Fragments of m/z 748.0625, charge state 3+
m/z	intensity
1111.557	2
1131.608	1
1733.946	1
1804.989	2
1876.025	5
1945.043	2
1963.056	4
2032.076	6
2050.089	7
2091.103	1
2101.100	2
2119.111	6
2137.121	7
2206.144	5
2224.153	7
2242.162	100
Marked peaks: 1131.608 [y12], 1111.557 [b10], 1733.946 [b16], 1804.989 [b17], 1876.025 [b18], 1963.056 [b19], 2050.089 [b20], 2137.121 [b21], 1945.043 [b19-18], 2032.076 [b20-18], 2119.111 [b21-18], 2242.162 [precursor]
Likeliest peptide: HGFREGTTPKPKRAAVAASSSS 0.90
Elemental formula: C95H156N32O31
Explained intensity: 91%
Cleavages seen: 7 of 21
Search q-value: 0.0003

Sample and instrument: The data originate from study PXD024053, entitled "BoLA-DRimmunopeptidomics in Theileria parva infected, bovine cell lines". The analysed material came from Bos taurus. Measurement was carried out with no protease digestion.